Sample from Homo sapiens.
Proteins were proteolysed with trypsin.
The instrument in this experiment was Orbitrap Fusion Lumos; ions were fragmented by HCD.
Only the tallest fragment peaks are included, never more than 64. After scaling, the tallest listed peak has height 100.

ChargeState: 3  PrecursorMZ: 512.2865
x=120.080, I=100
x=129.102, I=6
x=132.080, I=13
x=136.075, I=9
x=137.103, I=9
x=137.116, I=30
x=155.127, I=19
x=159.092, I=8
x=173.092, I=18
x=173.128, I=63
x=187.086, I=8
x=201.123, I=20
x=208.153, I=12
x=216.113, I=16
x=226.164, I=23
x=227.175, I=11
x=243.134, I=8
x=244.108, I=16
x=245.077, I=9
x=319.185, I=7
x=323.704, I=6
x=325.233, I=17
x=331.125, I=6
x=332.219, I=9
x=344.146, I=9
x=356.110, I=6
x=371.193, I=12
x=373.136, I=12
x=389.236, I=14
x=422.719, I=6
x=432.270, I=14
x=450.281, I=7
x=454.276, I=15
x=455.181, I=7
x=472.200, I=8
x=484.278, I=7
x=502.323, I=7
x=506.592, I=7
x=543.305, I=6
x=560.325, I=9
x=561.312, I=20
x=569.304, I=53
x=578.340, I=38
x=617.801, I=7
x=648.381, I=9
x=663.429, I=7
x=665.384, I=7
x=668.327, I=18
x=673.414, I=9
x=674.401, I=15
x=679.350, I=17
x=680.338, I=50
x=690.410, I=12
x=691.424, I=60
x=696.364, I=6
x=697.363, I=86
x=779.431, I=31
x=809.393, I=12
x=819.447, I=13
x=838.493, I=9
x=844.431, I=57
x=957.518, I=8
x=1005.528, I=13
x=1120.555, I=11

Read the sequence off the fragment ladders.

Precursor m/z 512.2865, charge 3+, neutral mass 1533.838 Da.

Stepping through the y ions from the C-terminus, beginning from water plus a proton (19.018):
y1 155.127: +136.109 = K(+8.01)
y2 226.164: +71.037 = A
y3 325.233: +99.069 = V
y4 454.276: +129.043 = E
y5 569.304: +115.028 = D
y6 697.363: +128.059 = Q
y7 844.431: +147.068 = F
y8 957.518: +113.087 = L/I
The gap from the last y ion to the whole peptide (MH+) is 577.33, which corresponds to an open gap

Starting from a proton (1.007), the b series reads from the N-terminus:
b 208.153: +207.146 = an open gap
b 450.281: +242.128 = a mass that would fit E + L/I, or K + N
b 578.340: +128.059 = Q
b 691.424: +113.084 = L/I
b 838.493: +147.069 = F

Partial sequence: <207.146><242.128>QLFQDEVAK(+8.01). Any L could be I.

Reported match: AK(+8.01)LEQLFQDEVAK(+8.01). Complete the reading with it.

- AK(+8.01): calculated 207.146, observed 207.146
- LE: calculated 242.127, observed 242.128
The whole peptide comes to 1533.837 Da, against 1533.838 measured.

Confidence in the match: 0.99
Assignments:
ion	m/z
imm F	120.080
y1-H2O	137.116
y1	155.127
b2	208.153
y2	226.164
int(LE)	243.134
int(DE)	245.077
y3	325.233
int(DEV)	344.146
int(LEQ)	371.193
int(QDE)	373.136
y7^2	422.719
b4-H2O	432.270
b4	450.281
y4	454.276
int(LEQL)	484.278
b5-H2O	560.325
b5-NH3	561.312
y5	569.304
b5	578.340
a6	663.429
b6-H2O	673.414
b6-NH3	674.401
y6-H2O	679.350
y6-NH3	680.338
b6	691.424
y6	697.363
b7	838.493
y7	844.431
y8	957.518